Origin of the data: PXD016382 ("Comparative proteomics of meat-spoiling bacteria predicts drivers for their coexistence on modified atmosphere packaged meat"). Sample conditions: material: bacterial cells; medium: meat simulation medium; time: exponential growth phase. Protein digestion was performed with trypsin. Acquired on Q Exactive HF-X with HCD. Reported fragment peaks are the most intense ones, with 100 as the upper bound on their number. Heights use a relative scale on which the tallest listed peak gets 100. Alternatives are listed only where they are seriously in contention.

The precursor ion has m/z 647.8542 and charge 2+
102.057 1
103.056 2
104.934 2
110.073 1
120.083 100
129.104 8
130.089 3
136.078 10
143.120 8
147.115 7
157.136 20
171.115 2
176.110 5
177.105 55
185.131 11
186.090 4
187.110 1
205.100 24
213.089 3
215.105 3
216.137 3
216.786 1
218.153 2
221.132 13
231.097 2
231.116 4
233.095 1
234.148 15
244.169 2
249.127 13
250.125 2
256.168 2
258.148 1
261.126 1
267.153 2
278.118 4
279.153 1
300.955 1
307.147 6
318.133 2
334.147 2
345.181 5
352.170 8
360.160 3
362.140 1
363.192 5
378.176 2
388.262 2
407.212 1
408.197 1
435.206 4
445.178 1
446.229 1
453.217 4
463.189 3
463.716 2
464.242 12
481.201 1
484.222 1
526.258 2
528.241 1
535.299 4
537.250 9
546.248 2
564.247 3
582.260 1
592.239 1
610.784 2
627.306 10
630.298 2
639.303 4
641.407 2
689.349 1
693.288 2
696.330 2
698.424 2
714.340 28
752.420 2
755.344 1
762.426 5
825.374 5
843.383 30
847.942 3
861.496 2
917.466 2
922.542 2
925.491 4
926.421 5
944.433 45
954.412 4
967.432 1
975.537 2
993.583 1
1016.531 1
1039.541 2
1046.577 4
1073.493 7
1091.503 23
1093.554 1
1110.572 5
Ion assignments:
157.136 a2
185.131 b2
136.078 immonium Y
129.104 y1-18
147.115 y1
1110.572 y10
762.426 y7
1046.577 y10-64
535.299 y5
925.491 y8
130.089 y1-17
1039.541 y9
218.153 y2
256.168 b3
388.262 y4
861.496 y8-64
975.537 y9-64
698.424 y7-64
630.298 b6-17
1093.554 y10-17
Suggested sequence: AIANYNIM(+15.99)GLAK
How sure: very likely, 90%
Error: +14.5 ppm; Matched intensity: 15%; Bonds covered: 8 of 11; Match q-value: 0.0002; Measured neutral mass: 1293.694 Da; Order taken from the database: A1-I2, N6-I7, G9-L10
Likely interfering peptide: GFFTESYTESK/2 at m/z 648.30, with b2 205.100, y2 234.148, b3 352.170, y3 363.192, b4 453.217, y4 464.242, b5 582.260, y5 627.306, y6 714.340, y7 843.383, y8 944.433, y9 1091.503